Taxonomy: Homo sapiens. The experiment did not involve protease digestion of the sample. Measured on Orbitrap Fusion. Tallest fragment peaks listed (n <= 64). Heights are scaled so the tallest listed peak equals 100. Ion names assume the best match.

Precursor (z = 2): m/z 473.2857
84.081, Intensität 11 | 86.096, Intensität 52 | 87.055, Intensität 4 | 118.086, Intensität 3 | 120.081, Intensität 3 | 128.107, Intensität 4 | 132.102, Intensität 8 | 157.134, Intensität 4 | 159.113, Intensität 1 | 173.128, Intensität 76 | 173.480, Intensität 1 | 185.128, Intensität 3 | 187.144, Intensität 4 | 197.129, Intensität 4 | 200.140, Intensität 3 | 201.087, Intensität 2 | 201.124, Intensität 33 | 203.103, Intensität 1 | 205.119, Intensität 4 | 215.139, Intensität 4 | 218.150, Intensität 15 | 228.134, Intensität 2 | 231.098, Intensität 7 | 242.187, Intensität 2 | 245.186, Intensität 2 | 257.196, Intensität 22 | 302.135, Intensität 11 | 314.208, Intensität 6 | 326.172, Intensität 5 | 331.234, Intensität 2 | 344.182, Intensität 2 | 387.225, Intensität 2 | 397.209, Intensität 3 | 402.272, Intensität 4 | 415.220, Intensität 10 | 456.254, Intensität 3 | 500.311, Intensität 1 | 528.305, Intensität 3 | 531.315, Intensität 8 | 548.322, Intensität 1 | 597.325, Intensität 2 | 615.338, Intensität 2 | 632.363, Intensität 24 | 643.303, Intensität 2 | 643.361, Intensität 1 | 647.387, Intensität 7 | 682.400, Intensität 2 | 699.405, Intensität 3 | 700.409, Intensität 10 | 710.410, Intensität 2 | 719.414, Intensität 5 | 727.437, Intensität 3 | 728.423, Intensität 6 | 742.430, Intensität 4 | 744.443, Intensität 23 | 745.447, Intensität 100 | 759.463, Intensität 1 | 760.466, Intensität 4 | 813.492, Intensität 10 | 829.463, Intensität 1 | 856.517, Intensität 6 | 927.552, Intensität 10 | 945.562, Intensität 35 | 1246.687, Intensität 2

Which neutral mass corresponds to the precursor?
Computed: 944.557 Da. Method: (m/z − 1.00728) × 2.

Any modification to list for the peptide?
Negative.

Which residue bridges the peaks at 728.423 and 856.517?
The spacing comes out at 128.094. That corresponds to lysine (K), residue mass 128.095.

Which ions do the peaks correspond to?
Imm-K-NH3 84.081
Imm-L/I 86.096
int(AI-CO) 157.134
a2 173.128
int(AI) 185.128
int(LT-CO) 187.144
int(LT-H2O) 197.129
y2-H2O 200.140
int(EA) 201.087
b2 201.124
int(TE-CO) 203.103
int(LT) 215.139
y2 218.150
int(TE) 231.098
int(IK) 242.187
int(TEA) 302.135
b3 314.208
int(LTE-H2O) 326.172
y3 331.234
int(LTE) 344.182
y4 402.272
int(LTEA) 415.220
y5 531.315
b6-H2O 597.325
b6 615.338
y6 632.363
b7-H2O 710.410
y7-H2O 727.437
b7 728.423
y7 745.447
b8 856.517
p 945.562

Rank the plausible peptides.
{"SILTEAIKA": "firm, 99%"}

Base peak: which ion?
mz=745.447; ion=y7; description=the last 7 residues (LTEAIKA), charge 1+

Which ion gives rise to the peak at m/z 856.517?
Ion b8 is the peak at m/z 856.517: the first 8 residues (SILTEAIK), charge 1+.